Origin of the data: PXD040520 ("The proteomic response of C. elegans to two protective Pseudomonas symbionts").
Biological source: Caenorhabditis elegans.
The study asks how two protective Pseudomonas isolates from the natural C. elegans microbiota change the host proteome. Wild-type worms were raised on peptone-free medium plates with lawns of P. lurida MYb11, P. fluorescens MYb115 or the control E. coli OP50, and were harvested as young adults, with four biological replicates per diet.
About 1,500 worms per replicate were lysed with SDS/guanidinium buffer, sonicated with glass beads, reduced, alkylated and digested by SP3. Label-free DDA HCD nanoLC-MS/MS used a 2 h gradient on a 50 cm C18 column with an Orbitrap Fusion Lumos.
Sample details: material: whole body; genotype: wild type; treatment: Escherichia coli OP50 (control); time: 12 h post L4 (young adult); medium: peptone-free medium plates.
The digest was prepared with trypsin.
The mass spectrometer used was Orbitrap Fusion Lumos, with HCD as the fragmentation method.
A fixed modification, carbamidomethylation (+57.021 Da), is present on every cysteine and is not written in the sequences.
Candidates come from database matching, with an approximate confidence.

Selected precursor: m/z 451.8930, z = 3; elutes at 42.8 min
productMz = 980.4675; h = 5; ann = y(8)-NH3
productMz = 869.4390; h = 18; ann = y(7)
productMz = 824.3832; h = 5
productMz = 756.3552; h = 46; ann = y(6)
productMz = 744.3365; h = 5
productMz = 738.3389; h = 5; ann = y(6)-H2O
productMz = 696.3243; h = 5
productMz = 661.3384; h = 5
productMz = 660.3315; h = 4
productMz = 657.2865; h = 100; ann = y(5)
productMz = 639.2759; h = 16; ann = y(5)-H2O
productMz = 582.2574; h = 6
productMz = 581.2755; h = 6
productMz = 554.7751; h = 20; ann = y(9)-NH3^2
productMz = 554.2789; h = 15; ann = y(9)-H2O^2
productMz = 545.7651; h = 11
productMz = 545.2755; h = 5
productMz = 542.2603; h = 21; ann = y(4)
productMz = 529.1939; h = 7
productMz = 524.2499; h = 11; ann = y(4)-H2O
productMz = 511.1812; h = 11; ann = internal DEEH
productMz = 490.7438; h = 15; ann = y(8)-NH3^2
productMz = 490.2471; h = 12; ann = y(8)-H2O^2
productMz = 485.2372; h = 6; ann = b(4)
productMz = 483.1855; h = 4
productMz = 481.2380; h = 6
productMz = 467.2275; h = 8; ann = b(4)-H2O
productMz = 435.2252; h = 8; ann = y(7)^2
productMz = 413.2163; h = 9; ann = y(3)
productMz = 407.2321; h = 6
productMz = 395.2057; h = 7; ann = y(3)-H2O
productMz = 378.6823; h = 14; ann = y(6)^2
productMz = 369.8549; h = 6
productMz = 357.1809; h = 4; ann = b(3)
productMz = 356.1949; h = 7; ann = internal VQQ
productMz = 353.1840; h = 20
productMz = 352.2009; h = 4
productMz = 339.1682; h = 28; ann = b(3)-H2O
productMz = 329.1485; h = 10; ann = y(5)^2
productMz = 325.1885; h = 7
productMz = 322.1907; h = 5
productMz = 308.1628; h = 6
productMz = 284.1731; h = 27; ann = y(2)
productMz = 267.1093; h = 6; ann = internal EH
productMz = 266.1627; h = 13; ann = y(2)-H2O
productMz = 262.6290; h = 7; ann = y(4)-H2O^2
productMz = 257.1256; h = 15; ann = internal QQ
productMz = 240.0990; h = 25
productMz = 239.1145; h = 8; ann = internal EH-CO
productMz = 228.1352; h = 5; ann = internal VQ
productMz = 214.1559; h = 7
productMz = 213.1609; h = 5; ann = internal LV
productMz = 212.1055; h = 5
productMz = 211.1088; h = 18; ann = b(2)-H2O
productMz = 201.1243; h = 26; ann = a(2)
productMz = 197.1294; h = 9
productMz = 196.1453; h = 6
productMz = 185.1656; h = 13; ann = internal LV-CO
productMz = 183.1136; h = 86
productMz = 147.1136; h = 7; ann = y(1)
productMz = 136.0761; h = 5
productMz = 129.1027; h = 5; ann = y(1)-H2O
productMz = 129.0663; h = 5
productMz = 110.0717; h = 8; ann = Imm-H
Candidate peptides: {"EVQQLVDEEHK": "99%"}
Modified residues: none
Formula: C57H92N16O22
Matched intensity: 67%
Bonds covered: 8 of 10
Order not fixed by the main ion series: E1-Q3